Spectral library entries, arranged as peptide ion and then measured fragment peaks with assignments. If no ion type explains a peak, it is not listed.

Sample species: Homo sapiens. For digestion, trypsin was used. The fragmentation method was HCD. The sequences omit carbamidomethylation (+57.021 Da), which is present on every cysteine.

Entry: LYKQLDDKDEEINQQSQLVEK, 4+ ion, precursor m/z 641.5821
#1 101.072, Intensität 35 Q immonium
#2 102.056, Intensität 20 E immonium
#3 129.103, Intensität 65 y1-H2O
#4 130.087, Intensität 13 y1-NH3
#5 136.076, Intensität 41 Y immonium
#6 147.114, Intensität 24 y1
#7 216.100, Intensität 13 int(QS)
#8 249.161, Intensität 37 a2
#9 258.146, Intensität 20 y2-H2O
#10 276.157, Intensität 32 y2
#11 329.183, Intensität 10 int(SQL)
#12 375.226, Intensität 32 y3
#13 471.258, Intensität 17 y8-H2O++
#14 488.310, Intensität 22 y4
#15 533.311, Intensität 13 b4
#16 599.346, Intensität 12 y5-NH3
#17 616.375, Intensität 21 y5
#18 624.810, Intensität 14 b10++
#19 680.327, Intensität 10 b11-H2O++
#20 680.830, Intensität 14 b11-H2O++ isotope
#21 689.334, Intensität 72 b11++
#22 703.403, Intensität 100 y6
#23 745.880, Intensität 21 b12++
#24 761.423, Intensität 15 b6
#25 802.895, Intensität 20 b13++
#26 814.434, Intensität 21 y7-NH3
#27 831.460, Intensität 37 y7
#28 866.929, Intensität 11 b14++
Chance of being right: 99%

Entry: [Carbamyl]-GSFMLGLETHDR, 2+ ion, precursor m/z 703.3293
#1 307.139, Intensität 11 a3
#2 317.124, Intensität 28 b3-H2O
#3 335.134, Intensität 76 b3
#4 466.174, Intensität 27 b4
#5 470.745, Intensität 7 y8++
#6 528.251, Intensität 15 y4
#7 536.263, Intensität 8 y9++
#8 579.261, Intensität 6 b5
#9 636.279, Intensität 6 b6
#10 657.294, Intensität 21 y5
#11 770.377, Intensität 16 y6
#12 827.398, Intensität 100 y7
#13 923.461, Intensität 46 y8-NH3
#14 940.482, Intensität 55 y8
#15 1071.522, Intensität 25 y9
Chance of being right: 99%

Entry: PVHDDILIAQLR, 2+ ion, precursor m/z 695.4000
#1 110.072, Intensität 59 H immonium
#2 169.134, Intensität 18 a2
#3 175.120, Intensität 20 y1
#4 179.118, Intensität 5 b2-H2O
#5 197.129, Intensität 6 b2
#6 237.136, Intensität 7 int(VH)
#7 253.094, Intensität 31 int(HD)
#8 288.205, Intensität 5 y2
#9 334.190, Intensität 40 b3
#10 368.122, Intensität 13 int(HDD)
#11 416.264, Intensität 16 y3
#12 449.217, Intensität 17 b4
#13 481.209, Intensität 19 int(HDDI)
#14 487.303, Intensität 67 y4
#15 564.244, Intensität 24 b5
#16 600.384, Intensität 48 y5
#17 649.338, Intensität 5 a6
#18 677.330, Intensität 22 b6
#19 713.472, Intensität 68 y6
#20 790.411, Intensität 24 b7
#21 826.558, Intensität 33 y7
#22 903.501, Intensität 16 b8
#23 941.588, Intensität 52 y8
#24 974.536, Intensität 5 b9
#25 1056.614, Intensität 100 y9
#26 1193.665, Intensität 34 y10
Chance of being right: 99%

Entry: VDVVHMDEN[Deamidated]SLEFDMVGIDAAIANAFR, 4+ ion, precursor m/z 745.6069
#1 120.082, Intensität 12 F immonium
#2 143.119, Intensität 8 int(GI-CO)
#3 157.134, Intensität 5 int(AI-CO)
#4 171.114, Intensität 6 int(GI)
#5 175.120, Intensität 12 y1
#6 185.130, Intensität 4 int(AI)
#7 215.104, Intensität 3 b2
#8 229.120, Intensität 4 int(ID)
#9 243.135, Intensität 6 int(LE)
#10 247.076, Intensität 3 int(MD)
#11 258.110, Intensität 5 int(DAA)
#12 286.141, Intensität 9 int(GID)
#13 322.189, Intensität 19 y2
#14 385.210, Intensität 4 int(VGID)
#15 393.226, Intensität 11 y3
#16 394.147, Intensität 4 int(FDM)
#17 490.244, Intensität 5 y4-NH3
#18 507.270, Intensität 61 y4
#19 561.281, Intensität 6 y5-NH3
#20 578.308, Intensität 100 y5
#21 674.370, Intensität 4 y6-NH3
#22 691.392, Intensität 56 y6
#23 762.430, Intensität 29 y7
#24 796.371, Intensität 4 b7
#25 816.357, Intensität 5 b14++
#26 833.468, Intensität 12 y8
#27 925.413, Intensität 6 b8
#28 948.496, Intensität 22 y9
#29 1109.471, Intensität 7 b10-H2O
#30 1118.596, Intensität 11 y11
#31 1127.477, Intensität 8 b10
#32 1369.599, Intensität 4 b12
Chance of being right: 99%

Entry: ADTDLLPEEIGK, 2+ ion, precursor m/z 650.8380
#1 129.103, Intensität 4 y1-H2O
#2 159.077, Intensität 3 a2
#3 187.072, Intensität 10 b2
#4 189.088, Intensität 4 int(DT-CO)
#5 204.135, Intensität 4 y2
#6 217.082, Intensität 10 int(DT)
#7 317.218, Intensität 3 y3
#8 330.166, Intensität 12 int(TDL)
#9 332.110, Intensität 3 int(DTD)
#10 356.146, Intensität 11 int(PEE)
#11 385.136, Intensität 9 b4-H2O
#12 403.146, Intensität 13 b4
#13 445.194, Intensität 3 int(DTDL)
#14 446.263, Intensität 5 y4
#15 469.231, Intensität 10 int(LPEE)
#16 488.235, Intensität 4 a5
#17 498.221, Intensität 4 b5-H2O
#18 516.233, Intensität 15 b5
#19 672.359, Intensität 100 y6
#20 785.442, Intensität 40 y7
#21 898.531, Intensität 16 y8
#22 1013.558, Intensität 9 y9
#23 1114.601, Intensität 4 y10
Chance of being right: 99%